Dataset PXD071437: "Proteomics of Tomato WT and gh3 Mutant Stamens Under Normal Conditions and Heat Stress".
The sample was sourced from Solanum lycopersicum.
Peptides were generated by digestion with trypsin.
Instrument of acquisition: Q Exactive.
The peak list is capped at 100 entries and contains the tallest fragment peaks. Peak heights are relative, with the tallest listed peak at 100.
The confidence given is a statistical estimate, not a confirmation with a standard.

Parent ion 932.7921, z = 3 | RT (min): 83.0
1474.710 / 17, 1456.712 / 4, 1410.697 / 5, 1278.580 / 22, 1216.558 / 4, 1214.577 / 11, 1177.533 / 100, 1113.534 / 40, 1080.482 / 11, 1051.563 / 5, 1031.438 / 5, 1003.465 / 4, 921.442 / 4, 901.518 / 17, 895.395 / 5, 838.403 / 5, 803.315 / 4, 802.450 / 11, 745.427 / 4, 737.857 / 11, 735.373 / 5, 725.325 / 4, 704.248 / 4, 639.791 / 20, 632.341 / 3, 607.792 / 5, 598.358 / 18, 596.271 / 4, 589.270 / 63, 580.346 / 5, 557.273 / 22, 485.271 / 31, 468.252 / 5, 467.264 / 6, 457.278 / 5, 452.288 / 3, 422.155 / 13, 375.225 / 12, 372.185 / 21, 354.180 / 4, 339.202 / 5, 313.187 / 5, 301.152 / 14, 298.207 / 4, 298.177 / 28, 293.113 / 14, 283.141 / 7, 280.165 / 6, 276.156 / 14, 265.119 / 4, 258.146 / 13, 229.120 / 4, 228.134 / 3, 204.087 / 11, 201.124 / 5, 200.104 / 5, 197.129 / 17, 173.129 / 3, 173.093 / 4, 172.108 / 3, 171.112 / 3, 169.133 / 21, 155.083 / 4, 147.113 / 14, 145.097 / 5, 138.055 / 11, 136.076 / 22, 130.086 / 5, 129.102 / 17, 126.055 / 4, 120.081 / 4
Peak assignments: 147.113 (y1), 276.156 (y2), 375.225 (y3), 735.373 (y6), 895.395 (y7), 1080.482 (y9), 1177.533 (y10), 589.270 (y10(2+)), 1278.580 (y11), 639.791 (y11(2+)), 1474.710 (y13), 737.857 (y13(2+)), 173.093 (b2), 301.152 (b3), 372.185 (b4), 485.271 (b5), 598.358 (b6), 745.427 (b7), 802.450 (b8), 901.518 (b9), 129.102 (y1-H2O), 130.086 (y1-NH3), 258.146 (y2-H2O), 1113.534 (y10-CH4SO), 557.273 (y10-CH4SO(2+)), 607.792 (y11-CH4SO(2+)), 1410.697 (y13-CH4SO), 1456.712 (y13-H2O), 155.083 (b2-H2O), 283.141 (b3-H2O), 354.180 (b4-H2O), 467.264 (b5-H2O), 468.252 (b5-NH3), 580.346 (b6-H2O), 145.097 (a2), 457.278 (a5), 169.133 (int(PV-CO)), 172.108 (int(AQ-CO)), 173.129 (int(VT-CO)), 197.129 (int(PV)), 200.104 (int(AQ)), 201.124 (int(VT)), 229.120 (int(VE)), 265.119 (int(YE-CO)), 280.165 (int(PVT-H2O)), 293.113 (int(YE)), 298.177 (int(PVT)), 313.187 (int(QAL)), 422.155 (int(YEE)), 704.248 (int(PGQC[Carbamidomethyl]NM[Oxidation])), 120.081 (immonium F), 136.076 (immonium Y)
Match: TAQALIFGVYEEPVTPGQC[Carbamidomethyl]NM[Oxidation]VVEK
Confidence: almost certain, 99%
PTMs: carbamidomethylation on C19 and oxidation on M21 | Error: +1.2 ppm | Bonds covered: 17 of 24 | From protein: Profilin-1 (PRO1, Q41344)